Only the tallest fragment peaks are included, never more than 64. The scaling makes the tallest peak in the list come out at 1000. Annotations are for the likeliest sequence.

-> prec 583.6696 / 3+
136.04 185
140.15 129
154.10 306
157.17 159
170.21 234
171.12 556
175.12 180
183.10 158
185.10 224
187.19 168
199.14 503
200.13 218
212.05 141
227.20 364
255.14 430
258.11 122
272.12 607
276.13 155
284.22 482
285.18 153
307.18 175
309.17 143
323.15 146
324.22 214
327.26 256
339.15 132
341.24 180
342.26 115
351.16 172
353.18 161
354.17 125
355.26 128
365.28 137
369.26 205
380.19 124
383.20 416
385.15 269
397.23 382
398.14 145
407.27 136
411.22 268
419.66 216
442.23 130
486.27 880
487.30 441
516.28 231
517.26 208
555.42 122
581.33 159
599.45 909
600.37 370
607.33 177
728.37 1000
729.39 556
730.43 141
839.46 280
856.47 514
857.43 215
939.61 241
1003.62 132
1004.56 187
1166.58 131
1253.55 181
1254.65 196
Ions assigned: y1 = 175.12, y2 = 272.12, y3 = 385.15, y4 = 486.27, y5 = 599.45, y6 = 728.37, y7 = 856.47, y8 = 1003.62, y9 = 1166.58, y10 = 1253.55, b2 = 227.20, b3 = 284.22, b4 = 397.23, y2-17 = 255.14, y5-18 = 581.33, y7-17 = 839.46, b9-17 = 1004.56, a2 = 199.14, a4 = 369.26, immonium Y = 136.04, b4+i = 398.14, y5+i = 600.37, y6+i = 729.39, y7+i = 857.43
Likeliest peptide: ILGLVSYFQELTIPR, 99%
Error: -0.2 ppm; Matched intensity: 54%; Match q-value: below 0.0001; Organism: Trichodesmium erythraeum

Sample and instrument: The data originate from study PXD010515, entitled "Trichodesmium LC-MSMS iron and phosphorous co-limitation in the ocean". Source species: Trichodesmium erythraeum IMS101. Proteins extracted, embedded in polyacrylamide tube gel, reduced, alkylated, trypsin digested, peptides extracted; label-free LC-MS/MS on Orbitrap Fusion. The sample: strain: IMS101. Digested with trypsin. For these measurements the instrument was Orbitrap Fusion. Fragments were measured at unit resolution, so match them within 0.5 m/z.